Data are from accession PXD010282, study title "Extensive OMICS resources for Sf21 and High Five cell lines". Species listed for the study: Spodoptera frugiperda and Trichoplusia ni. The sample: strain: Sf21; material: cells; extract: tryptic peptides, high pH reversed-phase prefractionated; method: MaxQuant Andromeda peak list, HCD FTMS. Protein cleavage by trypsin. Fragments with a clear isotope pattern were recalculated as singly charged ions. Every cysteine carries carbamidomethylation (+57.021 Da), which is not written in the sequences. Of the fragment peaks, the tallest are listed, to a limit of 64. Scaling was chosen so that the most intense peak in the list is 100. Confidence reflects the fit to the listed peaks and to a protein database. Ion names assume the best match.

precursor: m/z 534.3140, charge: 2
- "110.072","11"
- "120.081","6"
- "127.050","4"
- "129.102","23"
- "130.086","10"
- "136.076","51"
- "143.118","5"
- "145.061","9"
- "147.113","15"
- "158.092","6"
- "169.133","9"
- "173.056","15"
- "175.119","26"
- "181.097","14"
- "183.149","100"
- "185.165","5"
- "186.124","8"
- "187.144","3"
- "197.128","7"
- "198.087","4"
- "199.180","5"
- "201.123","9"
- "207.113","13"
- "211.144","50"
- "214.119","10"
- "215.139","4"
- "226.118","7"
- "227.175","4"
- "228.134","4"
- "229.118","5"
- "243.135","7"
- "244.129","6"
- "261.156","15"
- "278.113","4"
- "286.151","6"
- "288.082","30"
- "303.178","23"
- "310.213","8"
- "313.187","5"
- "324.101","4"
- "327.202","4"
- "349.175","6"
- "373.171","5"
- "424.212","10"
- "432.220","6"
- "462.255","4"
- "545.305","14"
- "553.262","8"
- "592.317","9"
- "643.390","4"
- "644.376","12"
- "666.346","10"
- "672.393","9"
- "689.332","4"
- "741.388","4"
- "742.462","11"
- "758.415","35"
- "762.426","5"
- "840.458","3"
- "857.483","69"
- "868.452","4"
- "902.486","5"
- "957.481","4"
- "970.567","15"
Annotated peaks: a2 183.149; y7 857.483; b2 211.144; y6 758.415; y1 175.119; y2 303.178; y8 970.567; y4 545.305; y5 644.376; int(VN) 214.119; int(VN-CO) 186.124; b3 310.213; int(LE) 243.135; y2-NH3 286.151; y1-NH3 158.092; y3 432.220; int(VNV) 313.187; y6-NH3 741.388; int(LE-CO) 215.139; int(IVN) 327.202; y7-NH3 840.458
Putative peptide: PIVNVLEQR
Estimated confidence: very high, 99%
Mods: none; Bond coverage: 8 of 8; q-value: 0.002